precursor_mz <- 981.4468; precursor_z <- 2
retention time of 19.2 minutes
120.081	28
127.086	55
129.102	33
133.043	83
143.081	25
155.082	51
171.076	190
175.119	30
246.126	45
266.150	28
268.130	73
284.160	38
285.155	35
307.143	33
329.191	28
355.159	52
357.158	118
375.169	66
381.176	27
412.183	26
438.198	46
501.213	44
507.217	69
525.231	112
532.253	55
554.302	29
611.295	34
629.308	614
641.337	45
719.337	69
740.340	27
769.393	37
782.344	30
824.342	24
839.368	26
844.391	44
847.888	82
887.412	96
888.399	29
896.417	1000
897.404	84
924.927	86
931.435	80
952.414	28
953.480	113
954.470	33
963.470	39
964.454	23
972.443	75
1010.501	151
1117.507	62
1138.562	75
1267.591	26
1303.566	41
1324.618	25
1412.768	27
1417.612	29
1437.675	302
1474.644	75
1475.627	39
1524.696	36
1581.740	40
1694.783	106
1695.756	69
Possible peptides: {"LTC(cam)IGNGEWSSQPPQC(cam)K": "secure"}
Mods: carbamidomethylation on C3 and carbamidomethylation on C16; Matched intensity: 28%; Bond coverage: 10 of 16; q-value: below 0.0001; Order not shown by the fragments: L1-C3, G7-E8, S11-Q12, P14-Q15, C16-K17
Fragment ions:
  629.308 y5
  357.158 b3-H2O
  133.043 imm C(cam)
  931.435 y8
  972.443 precursor-H2O^2
  1474.644 y13
  375.169 b3
  1117.507 y9
  532.253 y4
  844.391 y7
  1303.566 y11
  285.155 int IGN
  129.102 y1-H2O
  307.143 y2
  1417.612 y12
  740.340 y6-NH3

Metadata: Cleaved with trypsin. Measured on Orbitrap Exploris 480.